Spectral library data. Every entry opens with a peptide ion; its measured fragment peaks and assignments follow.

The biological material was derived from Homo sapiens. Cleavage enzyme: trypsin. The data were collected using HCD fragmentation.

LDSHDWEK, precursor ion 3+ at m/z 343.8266
101.024 5
101.108 4 immonium K
102.056 14 immonium E
110.072 47 immonium H
120.081 19
129.066 6
129.103 100 y1-H2O+
130.050 7
130.065 22
130.087 64 y1-NH3+
132.081 3
136.076 18
147.113 81 y1+
155.081 6
159.092 11 immonium W
170.060 10
175.072 17 internal DS-CO
175.119 5
183.113 7
197.104 5 internal SH-CO
197.129 24
201.124 18 a2+
203.066 3 internal DS
204.135 5
208.072 3
215.139 6
225.098 13 internal SH
235.145 5
240.134 13
242.186 6
244.166 11
244.646 5
246.157 9
253.094 18 internal HD
258.144 16 y2-H2O+
260.198 18
274.119 3 internal DW-CO
276.156 15 y2+
302.113 5 internal DW
304.105 5
315.166 9
322.114 11 internal DSH-H2O
340.125 24 internal DSH
357.664 35 y5++
375.223 6
401.181 21 y6++
437.142 6
439.169 7
446.262 20
449.690 10 y7-H2O++
455.153 33 internal DSHD
458.695 32 y7++
462.236 16 y3+
487.322 3
568.215 8 internal HDWE
574.357 10
577.262 30 y4+
586.289 5
613.230 7
639.256 3
641.230 13
655.248 4
714.320 13 y5+
770.273 12
Match confidence: high, 99%